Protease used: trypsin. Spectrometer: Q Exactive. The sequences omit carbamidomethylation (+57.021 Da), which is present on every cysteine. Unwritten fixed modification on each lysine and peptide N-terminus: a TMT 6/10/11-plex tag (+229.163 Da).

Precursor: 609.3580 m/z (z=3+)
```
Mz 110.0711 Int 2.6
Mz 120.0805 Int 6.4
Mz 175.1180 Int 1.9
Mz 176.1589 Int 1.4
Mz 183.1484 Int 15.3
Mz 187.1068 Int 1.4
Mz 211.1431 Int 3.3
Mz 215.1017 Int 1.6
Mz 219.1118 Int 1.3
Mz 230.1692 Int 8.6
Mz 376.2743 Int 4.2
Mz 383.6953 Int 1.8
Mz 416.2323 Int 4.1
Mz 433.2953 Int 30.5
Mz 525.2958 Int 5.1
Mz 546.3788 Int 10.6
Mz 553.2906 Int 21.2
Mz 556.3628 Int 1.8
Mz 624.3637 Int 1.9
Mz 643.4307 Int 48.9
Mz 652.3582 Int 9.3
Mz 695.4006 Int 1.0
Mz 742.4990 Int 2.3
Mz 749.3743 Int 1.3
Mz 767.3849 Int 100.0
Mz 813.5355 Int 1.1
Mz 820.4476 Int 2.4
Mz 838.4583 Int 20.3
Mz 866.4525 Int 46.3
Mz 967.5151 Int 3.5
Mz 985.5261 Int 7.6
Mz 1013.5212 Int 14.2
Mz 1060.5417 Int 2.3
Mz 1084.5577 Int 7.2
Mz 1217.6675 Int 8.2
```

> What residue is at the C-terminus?
K = lysine.

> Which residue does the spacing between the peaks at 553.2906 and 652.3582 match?
Spacing 99.0676 -> valine (V), residue mass 99.0684.

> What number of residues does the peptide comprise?
13 residues in total.

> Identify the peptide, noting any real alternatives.
GEHVDVFAVPIGK [99%]

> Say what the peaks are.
{"110.07": "immonium H", "120.08": "immonium F", "183.15": "int PI-28", "187.11": "int VD-28", "211.14": "int PI", "215.10": "int VD", "219.11": "int FA", "230.17": "tag ion", "376.27": "y1", "416.23": "b2", "433.30": "y2", "525.30": "a3", "546.38": "y3", "553.29": "b3", "624.36": "a4", "643.43": "y4", "652.36": "b4", "742.50": "y5", "749.37": "b5-18", "767.38": "b5", "813.54": "y6", "838.46": "a6", "866.45": "b6", "985.53": "a7", "1013.52": "b7", "1084.56": "b8"}

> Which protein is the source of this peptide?
Collagen alpha-3(VI) chain (NEMVEDRAFT_v1g213152, A7SJB7), residues 1463 to 1475; the same sequence is also encoded elsewhere (other genes: 1).

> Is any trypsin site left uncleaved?
None.